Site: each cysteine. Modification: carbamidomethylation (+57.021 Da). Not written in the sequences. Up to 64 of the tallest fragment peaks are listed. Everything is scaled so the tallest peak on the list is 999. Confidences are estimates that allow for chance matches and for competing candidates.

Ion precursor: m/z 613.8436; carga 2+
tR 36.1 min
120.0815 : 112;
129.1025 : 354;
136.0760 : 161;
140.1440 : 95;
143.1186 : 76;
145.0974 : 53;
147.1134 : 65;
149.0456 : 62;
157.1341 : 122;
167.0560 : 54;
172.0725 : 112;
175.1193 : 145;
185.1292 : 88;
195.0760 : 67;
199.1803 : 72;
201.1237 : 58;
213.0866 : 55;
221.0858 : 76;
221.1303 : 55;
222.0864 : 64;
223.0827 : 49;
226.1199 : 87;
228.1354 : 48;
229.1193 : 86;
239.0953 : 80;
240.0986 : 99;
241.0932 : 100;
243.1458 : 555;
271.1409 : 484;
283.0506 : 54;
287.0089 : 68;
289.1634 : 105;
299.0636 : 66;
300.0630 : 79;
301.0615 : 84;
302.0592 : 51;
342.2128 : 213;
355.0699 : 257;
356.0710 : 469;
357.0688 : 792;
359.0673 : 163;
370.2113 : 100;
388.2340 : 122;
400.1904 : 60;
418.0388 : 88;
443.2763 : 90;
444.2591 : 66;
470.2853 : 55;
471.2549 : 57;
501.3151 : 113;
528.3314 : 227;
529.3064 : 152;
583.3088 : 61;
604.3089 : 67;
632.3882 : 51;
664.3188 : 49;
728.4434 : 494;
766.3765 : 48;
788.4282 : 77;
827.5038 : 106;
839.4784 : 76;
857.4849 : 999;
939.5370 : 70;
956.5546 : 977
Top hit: GGGVVQ[+0.9840]LNLVNR (99%)
Formula: C52H91N17O17; Backbone bonds with an ion: 8 of 11; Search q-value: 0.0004; Observed mass: 1225.673 Da; Order not shown by the fragments: L7-N8
Ion assignments:
b3: 172.0725
y1: 175.1193
a4: 243.1458
b4: 271.1409
y2: 289.1634
a5: 342.2128
b5: 370.2113
y3: 388.2340
y4: 501.3151
y6: 728.4434
y7: 857.4849
y8-NH3: 939.5370
y8: 956.5546

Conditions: Protein digestion was performed with trypsin. Fragment spectra were generated by HCD and measured on LTQ Orbitrap Elite.